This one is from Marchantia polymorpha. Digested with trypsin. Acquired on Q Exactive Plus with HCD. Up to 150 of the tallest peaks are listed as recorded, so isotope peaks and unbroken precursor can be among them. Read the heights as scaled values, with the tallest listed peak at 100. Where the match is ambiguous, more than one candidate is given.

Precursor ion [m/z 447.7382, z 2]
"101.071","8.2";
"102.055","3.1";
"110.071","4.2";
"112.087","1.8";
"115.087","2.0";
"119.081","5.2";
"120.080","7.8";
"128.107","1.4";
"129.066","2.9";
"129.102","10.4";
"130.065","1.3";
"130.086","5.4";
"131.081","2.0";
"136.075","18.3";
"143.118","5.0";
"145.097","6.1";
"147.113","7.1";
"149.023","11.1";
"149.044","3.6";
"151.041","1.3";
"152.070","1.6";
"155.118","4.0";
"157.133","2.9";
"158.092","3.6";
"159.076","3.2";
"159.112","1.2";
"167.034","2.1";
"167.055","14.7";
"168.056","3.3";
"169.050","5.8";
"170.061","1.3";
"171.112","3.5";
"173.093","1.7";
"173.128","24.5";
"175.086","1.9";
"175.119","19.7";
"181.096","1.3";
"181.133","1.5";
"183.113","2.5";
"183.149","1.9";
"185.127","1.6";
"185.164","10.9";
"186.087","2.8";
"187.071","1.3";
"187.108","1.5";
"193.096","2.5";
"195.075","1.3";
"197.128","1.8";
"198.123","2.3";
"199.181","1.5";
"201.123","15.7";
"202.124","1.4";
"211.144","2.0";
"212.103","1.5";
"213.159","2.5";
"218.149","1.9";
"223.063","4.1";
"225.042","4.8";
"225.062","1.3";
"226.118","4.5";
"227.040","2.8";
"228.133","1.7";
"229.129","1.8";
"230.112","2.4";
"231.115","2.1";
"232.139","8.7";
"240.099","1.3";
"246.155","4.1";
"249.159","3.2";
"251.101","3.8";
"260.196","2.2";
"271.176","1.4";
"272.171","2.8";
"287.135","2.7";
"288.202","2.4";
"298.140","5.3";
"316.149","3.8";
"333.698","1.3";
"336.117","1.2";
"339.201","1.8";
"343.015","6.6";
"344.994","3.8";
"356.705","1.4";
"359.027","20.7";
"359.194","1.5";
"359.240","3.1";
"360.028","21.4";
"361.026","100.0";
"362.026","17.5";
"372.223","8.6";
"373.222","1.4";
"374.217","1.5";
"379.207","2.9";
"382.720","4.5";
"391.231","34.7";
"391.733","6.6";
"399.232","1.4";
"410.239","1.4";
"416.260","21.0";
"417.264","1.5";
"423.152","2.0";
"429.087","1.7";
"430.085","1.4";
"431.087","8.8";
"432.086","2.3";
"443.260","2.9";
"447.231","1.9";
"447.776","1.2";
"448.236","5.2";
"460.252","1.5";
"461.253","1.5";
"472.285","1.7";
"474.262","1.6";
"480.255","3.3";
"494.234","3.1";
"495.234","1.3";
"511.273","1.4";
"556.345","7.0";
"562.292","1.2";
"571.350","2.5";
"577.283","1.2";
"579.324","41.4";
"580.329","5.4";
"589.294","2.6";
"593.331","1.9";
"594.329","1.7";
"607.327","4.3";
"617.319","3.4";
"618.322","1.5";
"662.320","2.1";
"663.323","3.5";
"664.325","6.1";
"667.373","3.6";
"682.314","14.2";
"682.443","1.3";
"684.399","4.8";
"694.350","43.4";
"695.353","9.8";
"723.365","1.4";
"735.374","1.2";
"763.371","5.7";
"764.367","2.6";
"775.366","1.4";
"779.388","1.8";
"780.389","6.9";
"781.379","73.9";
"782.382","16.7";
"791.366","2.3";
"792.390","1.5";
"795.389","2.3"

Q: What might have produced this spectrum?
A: ISDYGLAR - near certain

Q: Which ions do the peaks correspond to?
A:
- y1, 175.119
- y2, 246.155
- y3, 359.240
- y4, 416.260
- y5, 579.324
- y6, 694.350
- y7, 781.379
- b2, 201.123
- b3, 316.149
- y1-17, 158.092
- y2-17, 229.129
- y4-17, 399.232
- y5-17, 562.292
- y7-18, 763.371
- b2-18, 183.113
- b3-18, 298.140
- a2, 173.128
- internal DYG, 336.117
- internal SDYG, 423.152
- Imm-R-17, 112.087
- Imm-Y, 136.075
- b2 isotope, 202.124
- y4 isotope, 417.264
- y5 isotope, 580.329
- y6 isotope, 695.353
- y7 isotope, 782.382

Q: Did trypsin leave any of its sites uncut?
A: Zero missed sites.

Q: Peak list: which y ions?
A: y1, y2, y3, y4, y5, y6 and y7.

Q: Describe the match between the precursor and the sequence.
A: theoretical_mz=447.7376; error=+1.3 ppm.

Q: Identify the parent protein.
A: Protein kinase domain-containing protein (Mp_7g09940, A0AAF6BXX8), residues 707 to 714 (other genes whose proteins hold it: 1).